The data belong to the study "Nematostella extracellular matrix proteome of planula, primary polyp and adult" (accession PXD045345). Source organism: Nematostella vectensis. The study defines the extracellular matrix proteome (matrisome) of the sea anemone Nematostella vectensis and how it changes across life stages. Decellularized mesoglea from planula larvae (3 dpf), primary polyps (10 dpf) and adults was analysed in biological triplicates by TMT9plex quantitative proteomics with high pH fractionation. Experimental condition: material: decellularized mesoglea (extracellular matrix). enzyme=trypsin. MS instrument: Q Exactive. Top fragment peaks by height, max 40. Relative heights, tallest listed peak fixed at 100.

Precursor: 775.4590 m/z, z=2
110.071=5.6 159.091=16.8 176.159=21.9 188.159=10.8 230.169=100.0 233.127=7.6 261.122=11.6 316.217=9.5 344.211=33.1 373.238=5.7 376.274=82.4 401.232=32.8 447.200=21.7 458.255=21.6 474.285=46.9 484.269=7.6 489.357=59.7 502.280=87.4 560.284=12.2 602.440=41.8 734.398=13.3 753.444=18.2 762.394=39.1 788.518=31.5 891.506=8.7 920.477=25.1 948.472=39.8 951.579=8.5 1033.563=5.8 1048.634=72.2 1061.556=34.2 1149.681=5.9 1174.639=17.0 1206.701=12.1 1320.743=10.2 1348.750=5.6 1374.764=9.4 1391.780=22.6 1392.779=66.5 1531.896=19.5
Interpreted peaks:
intact tag 230.169
b3 502.280
y1 376.274
y6 1048.634
y2 489.357
a3 474.285
y3 602.440
b6 948.472
b5 762.394
b7 1061.556
b1 344.211
b2 401.232
y4 788.518
a6 920.477
int. PYW 447.200
b8 1174.639
immonium W 159.091
a5 734.398
int. PYWI 560.284
y8 1206.701
int. PY 261.122
a1 316.217
y5 951.579
int. PY-CO 233.127
b3-H2O 484.269
y7 1149.681
a7 1033.563
a2 373.238
Rank 1: [+229.1629]-NGTPYWIIK[+229.1629]
How sure: confident
Modifications: a TMT 6/10/11-plex tag on the N-terminus and a TMT 6/10/11-plex tag on K9 | Elemental formula: C69[13C]8H118N14[15N]2O17 | Calculated mass: 1548.9070 Da | Mass error: -2.3 ppm | Matched intensity: 80% | Measured neutral mass: 1548.903 Da | Order not shown by the fragments: none